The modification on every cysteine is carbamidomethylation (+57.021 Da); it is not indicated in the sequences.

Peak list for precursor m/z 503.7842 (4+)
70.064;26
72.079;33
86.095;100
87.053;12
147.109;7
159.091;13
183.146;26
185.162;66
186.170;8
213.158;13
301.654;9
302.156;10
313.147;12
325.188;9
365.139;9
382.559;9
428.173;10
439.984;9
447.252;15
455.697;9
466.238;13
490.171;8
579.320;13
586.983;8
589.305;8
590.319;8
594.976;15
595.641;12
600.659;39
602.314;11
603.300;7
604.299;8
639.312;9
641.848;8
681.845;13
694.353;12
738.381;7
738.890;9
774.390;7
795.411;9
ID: LVPINLQNRPAWYK[Carbamyl]EK, probability 0.25 or LVPINLQNRPAWYKEK[Carbamyl], probability 0.15
The doubt is over which residue is modified.
Peaks accounted for for the first candidate: 70.06 (immonium P); 72.08 (immonium V); 86.10 (immonium L/I); 159.09 (immonium W); 185.16 (a2); 213.16 (b2); 447.25 (y3); 600.66 (y14+++); 681.85 (y10++); 738.38 (y11++); 795.41 (y12++)

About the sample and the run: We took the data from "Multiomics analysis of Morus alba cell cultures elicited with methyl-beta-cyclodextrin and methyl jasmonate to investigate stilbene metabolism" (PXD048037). Species of origin: Morus alba. Sample details: material: suspension culture cells; extract: total protein, phenol extraction, tryptic digest. Proteins were cut into peptides with trypsin. Fragment spectra were generated by CID and measured on 6550 iFunnel Q-TOF LC/MS.